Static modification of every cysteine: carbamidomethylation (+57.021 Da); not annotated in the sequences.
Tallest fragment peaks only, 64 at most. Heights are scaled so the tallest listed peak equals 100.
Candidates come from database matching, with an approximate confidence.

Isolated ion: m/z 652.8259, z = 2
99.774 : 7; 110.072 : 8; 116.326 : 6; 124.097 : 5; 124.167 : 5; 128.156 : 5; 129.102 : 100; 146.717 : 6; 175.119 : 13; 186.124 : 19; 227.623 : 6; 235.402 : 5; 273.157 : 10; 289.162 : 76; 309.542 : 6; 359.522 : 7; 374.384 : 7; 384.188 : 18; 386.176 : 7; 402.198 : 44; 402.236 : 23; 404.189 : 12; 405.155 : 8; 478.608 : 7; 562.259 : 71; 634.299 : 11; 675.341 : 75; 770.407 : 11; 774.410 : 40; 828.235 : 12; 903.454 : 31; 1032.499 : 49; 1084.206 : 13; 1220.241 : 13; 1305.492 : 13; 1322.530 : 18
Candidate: SGKEEVIGTN(deam)GGR (confidence 0.99)
Modifications: deamidation on N10
Mass error: +0.3 ppm
Bond coverage: 8 of 12
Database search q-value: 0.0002
Observed mass: 1303.637 Da
Residues the ladder does not order: S1-K3, G8-T9
Annotation: 175.12 [y1], 289.16 [y3], 404.19 [y4], 562.26 [y6], 675.34 [y7], 774.41 [y8], 903.45 [y9], 1032.50 [y10], 273.16 [b3], 402.20 [b4], 386.18 [y4-H2O], 384.19 [b4-H2O], 186.12 [internal GK]

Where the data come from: The sample comes from Schistosoma mansoni. Conditions of this sample: material: esophageal fragment; time: adult, 45 days after mouse infection. Protein digestion was performed with trypsin.